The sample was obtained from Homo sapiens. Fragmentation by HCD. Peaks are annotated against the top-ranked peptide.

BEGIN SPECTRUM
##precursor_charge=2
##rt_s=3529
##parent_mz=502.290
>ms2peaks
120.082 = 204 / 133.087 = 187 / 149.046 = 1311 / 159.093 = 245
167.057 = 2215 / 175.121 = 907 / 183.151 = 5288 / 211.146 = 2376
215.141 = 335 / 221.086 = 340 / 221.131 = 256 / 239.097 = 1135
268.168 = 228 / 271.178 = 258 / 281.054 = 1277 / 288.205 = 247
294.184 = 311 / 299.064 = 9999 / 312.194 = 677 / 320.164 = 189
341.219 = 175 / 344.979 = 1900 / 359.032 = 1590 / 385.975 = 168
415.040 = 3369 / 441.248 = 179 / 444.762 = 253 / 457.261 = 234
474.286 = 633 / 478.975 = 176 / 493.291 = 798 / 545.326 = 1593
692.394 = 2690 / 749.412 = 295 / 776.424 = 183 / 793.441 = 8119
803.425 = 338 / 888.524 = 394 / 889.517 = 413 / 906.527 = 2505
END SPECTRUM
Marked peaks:
mz,ion
175.121,y1
288.205,y2
474.286,y3
545.326,y4
692.394,y5
793.441,y6
906.527,y7
211.146,b2
312.194,b3
271.178,y2-17
457.261,y3-17
888.524,y7-18
444.762,y7-18(2+)
294.184,b3-18
183.151,a2
493.291,prec-18(2+)
215.141,internal LT
320.164,internal TFA
120.082,imm(F)
159.093,imm(W)
Proposed peptide: PLTFAWLR (90%)
Modifications: none
Calculated monoisotopic mass: 1002.5651 Da
Bonds covered: 7 of 7
From protein: ATP-dependent RNA helicase SUPV3L1, mitochondrial (SUPV3L1, Q8IYB8)
Position in protein: 602-609
Measured neutral mass: 1002.565 Da
Order taken from the database: none